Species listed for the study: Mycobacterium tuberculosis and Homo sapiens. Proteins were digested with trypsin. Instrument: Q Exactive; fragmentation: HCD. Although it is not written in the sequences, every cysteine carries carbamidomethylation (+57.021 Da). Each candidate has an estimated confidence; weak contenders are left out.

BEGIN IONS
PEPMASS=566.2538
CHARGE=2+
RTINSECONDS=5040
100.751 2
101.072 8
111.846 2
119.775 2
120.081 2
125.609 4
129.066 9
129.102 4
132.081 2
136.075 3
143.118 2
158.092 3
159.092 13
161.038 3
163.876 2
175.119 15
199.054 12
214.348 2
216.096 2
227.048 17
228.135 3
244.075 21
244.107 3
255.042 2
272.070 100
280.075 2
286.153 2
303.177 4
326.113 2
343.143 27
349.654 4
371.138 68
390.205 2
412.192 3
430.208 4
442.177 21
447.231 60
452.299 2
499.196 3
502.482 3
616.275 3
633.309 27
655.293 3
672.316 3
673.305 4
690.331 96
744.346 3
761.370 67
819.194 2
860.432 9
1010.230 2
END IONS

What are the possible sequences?
  CQ[Ammonia-loss]VAGWGSQR	90%

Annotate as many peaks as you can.
m/z 101.072: immonium Q
m/z 129.066: internal AG
m/z 158.092: y1-NH3
m/z 159.092: immonium W
m/z 175.119: y1
m/z 216.096: internal SQ
m/z 228.135: internal VAG
m/z 244.075: a2
m/z 244.107: internal GW
m/z 255.042: b2-NH3
m/z 272.070: b2
m/z 286.153: y2-NH3
m/z 303.177: y2
m/z 343.143: a3
m/z 371.138: b3
m/z 390.205: y3
m/z 430.208: y4-NH3
m/z 442.177: b4
m/z 447.231: y4
m/z 499.196: b5
m/z 633.309: y5
m/z 672.316: y6-H2O
m/z 673.305: y6-NH3
m/z 690.331: y6
m/z 744.346: y7-NH3
m/z 761.370: y7
m/z 860.432: y8

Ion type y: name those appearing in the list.
y1, y2, y3, y4, y5, y6, y7 and y8.

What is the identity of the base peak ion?
m/z 272.070 is due to b2, that is, the first 2 residues (CQ), charge 1+.

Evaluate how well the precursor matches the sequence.
The deviation from the calculated m/z of 566.2536 is +0.3 ppm.